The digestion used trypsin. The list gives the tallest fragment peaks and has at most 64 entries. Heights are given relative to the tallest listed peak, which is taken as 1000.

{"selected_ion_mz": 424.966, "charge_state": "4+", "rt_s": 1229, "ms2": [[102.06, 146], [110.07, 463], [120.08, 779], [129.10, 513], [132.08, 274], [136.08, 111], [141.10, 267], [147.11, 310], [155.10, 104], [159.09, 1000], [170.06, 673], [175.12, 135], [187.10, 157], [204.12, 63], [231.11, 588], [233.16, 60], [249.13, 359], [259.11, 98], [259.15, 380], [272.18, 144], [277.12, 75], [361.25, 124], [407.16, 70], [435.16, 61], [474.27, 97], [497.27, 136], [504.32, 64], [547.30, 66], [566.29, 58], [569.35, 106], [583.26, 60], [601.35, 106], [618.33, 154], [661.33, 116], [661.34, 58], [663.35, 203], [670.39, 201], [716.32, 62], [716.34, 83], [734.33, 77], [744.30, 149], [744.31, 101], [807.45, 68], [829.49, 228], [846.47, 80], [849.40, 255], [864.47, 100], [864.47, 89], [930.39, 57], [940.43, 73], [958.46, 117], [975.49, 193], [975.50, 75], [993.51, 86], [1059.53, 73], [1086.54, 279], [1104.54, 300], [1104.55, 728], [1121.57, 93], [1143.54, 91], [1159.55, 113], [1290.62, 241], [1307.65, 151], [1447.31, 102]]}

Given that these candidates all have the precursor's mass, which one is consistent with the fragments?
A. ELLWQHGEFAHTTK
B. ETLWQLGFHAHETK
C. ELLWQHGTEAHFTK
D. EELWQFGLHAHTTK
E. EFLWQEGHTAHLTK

Selected: E, EFLWQEGHTAHLTK.

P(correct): 0.99
Fragment ions:
147.11 y1
361.25 y3
569.35 y5
670.39 y6
807.45 y7
864.47 y8
993.51 y9
1121.57 y10
1307.65 y11
277.12 b2
846.47 y8-H2O
975.50 y9-H2O
1104.55 y10-NH3
1290.62 y11-NH3
259.11 b2-H2O
716.34 b12-H2O++
102.06 a1
249.13 a2
566.29 prec+++
110.07 immonium H
120.08 immonium F
159.09 immonium W